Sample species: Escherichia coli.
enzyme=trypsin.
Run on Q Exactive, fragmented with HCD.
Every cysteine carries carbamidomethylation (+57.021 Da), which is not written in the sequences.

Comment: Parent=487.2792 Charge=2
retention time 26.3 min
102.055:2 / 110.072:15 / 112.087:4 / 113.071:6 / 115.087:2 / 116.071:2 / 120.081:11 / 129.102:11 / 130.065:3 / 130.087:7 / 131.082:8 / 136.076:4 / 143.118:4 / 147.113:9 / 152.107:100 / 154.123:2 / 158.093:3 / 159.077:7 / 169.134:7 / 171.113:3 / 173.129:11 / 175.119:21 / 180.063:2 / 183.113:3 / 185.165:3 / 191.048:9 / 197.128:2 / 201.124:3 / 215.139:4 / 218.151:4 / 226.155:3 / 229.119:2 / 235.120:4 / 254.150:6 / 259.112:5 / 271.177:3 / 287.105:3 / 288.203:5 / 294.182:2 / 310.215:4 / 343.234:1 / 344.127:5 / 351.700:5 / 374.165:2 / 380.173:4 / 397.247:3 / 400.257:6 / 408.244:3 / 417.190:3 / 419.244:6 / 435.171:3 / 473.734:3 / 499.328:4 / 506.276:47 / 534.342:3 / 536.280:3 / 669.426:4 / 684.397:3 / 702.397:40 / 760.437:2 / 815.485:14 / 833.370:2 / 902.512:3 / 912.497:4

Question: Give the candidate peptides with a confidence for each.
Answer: ASLK(cr)SMLR
Est. probability: 0.99

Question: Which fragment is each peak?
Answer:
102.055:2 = ? / 110.072:15 = ? / 112.087:4 = imm R-NH3 / 113.071:6 = ? / 115.087:2 = ? / 116.071:2 = ? / 120.081:11 = ? / 129.102:11 = ? / 130.065:3 = ? / 130.087:7 = ? / 131.082:8 = a_2 / 136.076:4 = ? / 143.118:4 = ? / 147.113:9 = ? / 152.107:100 = ? / 154.123:2 = ? / 158.093:3 = y_1-NH3 / 159.077:7 = b_2 / 169.134:7 = ? / 171.113:3 = ? / 173.129:11 = ? / 175.119:21 = y_1 / 180.063:2 = ? / 183.113:3 = ? / 185.165:3 = ? / 191.048:9 = ? / 197.128:2 = ? / 201.124:3 = ? / 215.139:4 = ? / 218.151:4 = ? / 226.155:3 = ? / 229.119:2 = ? / 235.120:4 = ? / 254.150:6 = b_3-H2O / 259.112:5 = ? / 271.177:3 = y_2-NH3 / 287.105:3 = ? / 288.203:5 = y_2 / 294.182:2 = ? / 310.215:4 = ? / 343.234:1 = ? / 344.127:5 = ? / 351.700:5 = y_5^2+ / 374.165:2 = ? / 380.173:4 = ? / 397.247:3 = int SLK(cr) / 400.257:6 = ? / 408.244:3 = y_6^2+ / 417.190:3 = ? / 419.244:6 = y_3 / 435.171:3 = ? / 473.734:3 = ? / 499.328:4 = ? / 506.276:47 = y_4 / 534.342:3 = ? / 536.280:3 = ? / 669.426:4 = ? / 684.397:3 = ? / 702.397:40 = y_5 / 760.437:2 = ? / 815.485:14 = y_6 / 833.370:2 = ? / 902.512:3 = y_7 / 912.497:4 = ?